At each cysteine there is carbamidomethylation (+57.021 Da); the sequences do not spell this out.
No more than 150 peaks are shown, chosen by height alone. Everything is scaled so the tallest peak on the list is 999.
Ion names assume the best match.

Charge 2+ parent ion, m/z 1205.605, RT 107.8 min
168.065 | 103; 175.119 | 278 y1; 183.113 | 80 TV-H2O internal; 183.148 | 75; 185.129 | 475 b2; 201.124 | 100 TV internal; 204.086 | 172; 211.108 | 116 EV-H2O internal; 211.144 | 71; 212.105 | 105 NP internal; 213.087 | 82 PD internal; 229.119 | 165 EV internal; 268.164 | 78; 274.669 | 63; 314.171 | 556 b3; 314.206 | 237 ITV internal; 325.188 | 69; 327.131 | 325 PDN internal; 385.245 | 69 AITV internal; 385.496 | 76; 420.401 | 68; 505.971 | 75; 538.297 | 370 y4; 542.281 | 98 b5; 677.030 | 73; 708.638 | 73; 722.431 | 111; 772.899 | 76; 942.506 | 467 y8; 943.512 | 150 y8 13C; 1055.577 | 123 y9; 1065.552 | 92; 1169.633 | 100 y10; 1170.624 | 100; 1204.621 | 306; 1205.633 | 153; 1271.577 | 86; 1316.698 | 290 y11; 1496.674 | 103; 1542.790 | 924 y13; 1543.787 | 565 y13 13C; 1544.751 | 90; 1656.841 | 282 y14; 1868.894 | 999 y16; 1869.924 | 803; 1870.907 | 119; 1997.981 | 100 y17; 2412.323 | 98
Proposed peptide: ALEVEPDNPEFNIGYAITVYR - confident, 99%
Mods: none
Elemental formula: C110H164N26O35
Intensity explained: 69%
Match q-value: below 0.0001
Protein match: Interferon-induced protein with tetratricopeptide repeats 5 (IFIT5, Q13325)
Location: 166-186
Residues the ladder does not order: A1-L2, P6-D7, P9-E10, G14-I17, T18-Y20

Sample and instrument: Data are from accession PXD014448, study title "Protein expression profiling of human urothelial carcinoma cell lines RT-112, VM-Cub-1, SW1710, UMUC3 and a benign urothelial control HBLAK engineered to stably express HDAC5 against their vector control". The sample analysed here came from Homo sapiens. Experimental condition: strain: SW1710; material: cultured cells; genotype: empty vector control; health: urothelial carcinoma; medium: DMEM GlutaMAX with 10% fetal calf serum. The proteins had been digested by trypsin. Fragmentation: HCD; instrument: Q Exactive.